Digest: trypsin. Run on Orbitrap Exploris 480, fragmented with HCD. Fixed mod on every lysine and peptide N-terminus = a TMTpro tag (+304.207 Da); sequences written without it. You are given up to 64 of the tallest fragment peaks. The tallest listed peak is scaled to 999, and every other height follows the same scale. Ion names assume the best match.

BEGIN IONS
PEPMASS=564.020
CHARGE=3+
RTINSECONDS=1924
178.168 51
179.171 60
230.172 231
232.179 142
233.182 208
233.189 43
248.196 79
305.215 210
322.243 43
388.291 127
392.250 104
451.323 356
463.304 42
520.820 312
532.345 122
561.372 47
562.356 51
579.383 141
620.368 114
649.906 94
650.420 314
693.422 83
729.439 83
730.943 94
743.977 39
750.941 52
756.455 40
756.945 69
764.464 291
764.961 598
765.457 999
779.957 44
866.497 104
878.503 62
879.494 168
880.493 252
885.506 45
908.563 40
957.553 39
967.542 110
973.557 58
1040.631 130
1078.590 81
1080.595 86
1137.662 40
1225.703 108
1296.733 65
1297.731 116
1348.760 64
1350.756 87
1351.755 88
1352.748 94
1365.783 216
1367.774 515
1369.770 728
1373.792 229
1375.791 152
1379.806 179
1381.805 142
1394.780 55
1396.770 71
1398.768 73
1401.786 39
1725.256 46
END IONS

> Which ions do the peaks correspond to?
451.323 (y1 +K), 579.383 (y2 +Q), 650.420 (y3 +A), 866.497 (y5 +TD), 649.906 (y6^2 +K), 392.250 (b1 +S), 463.304 (b3^2 +KT), 1040.631 (b4 +D), 520.820 (b4^2), 620.368 (b6^2 +AQ), 561.372 (y2-H2O), 562.356 (y2-NH3), 305.215 (cleaved tag)

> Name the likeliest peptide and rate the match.
SKTDAQK (confidence 99%)

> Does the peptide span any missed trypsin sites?
Uncut after K2; total 1.

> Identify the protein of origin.
Matrin-3 (Matr3, Q8K310), residues 610 to 616; the same sequence is also encoded elsewhere (other genes: 1).

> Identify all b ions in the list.
b1, b3, b4 and b6.

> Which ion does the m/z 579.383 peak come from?
Ion y2 is the peak at m/z 579.383: the last 2 residues (QK), charge 1+.